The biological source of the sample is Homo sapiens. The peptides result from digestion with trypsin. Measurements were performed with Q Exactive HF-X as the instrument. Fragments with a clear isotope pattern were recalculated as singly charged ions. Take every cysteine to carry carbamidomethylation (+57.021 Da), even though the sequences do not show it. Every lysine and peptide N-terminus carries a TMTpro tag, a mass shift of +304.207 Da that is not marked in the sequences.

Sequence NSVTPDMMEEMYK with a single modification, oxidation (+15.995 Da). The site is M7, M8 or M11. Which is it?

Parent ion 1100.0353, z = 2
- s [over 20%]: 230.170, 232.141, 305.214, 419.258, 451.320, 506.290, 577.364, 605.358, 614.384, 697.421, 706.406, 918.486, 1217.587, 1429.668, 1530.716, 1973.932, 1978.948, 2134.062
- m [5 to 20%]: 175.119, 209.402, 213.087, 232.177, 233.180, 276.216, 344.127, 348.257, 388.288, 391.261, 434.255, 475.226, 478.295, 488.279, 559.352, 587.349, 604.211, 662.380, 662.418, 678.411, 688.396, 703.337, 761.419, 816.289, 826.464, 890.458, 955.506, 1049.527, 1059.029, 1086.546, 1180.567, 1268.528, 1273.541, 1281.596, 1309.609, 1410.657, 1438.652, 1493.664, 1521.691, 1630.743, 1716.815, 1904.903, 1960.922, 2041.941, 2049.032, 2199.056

Site assignment: M11 (NSVTPDMMEEM(+15.99)YK). It is M11, and not M8, that fits y3+ at 761.419, b9+ at 1309.609 and b10+ at 1438.652. Evidence: b7+ at 1049.527, b9+ at 1309.609 and b10+ at 1438.652. Fits M11. Does not fit M7.

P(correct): 0.99
Ions assigned: 213.087 is int(PD), 305.214 is tag ion, 344.127 is int(PDM), 391.261 is a1+, 419.258 is b1+, 451.320 is y1+, 478.295 is a2+, 488.279 is b2-H2O+, 506.290 is b2+, 577.364 is a3+, 587.349 is b3-H2O+, 604.211 is int(PDMME), 605.358 is b3+, 614.384 is y2+, 678.411 is a4+, 688.396 is b4-H2O+, 697.421 is y3-CH4SO+, 706.406 is b4+, 761.419 is y3+, 826.464 is y4-CH4SO+, 890.458 is y4+, 918.486 is b6+, 955.506 is y5-CH4SO+, 1049.527 is b7+, 1086.546 is y6-CH4SO+, 1180.567 is b8+, 1217.587 is y7-CH4SO+, 1281.596 is y7+, 1309.609 is b9+, 1410.657 is a10+, 1429.668 is y9-CH4SO+, 1438.652 is b10+, 1493.664 is y9+, 1521.691 is b11-CH4SO+, 1530.716 is y10-CH4SO+, 1716.815 is y12-CH4SO+, 2199.056 is precursor+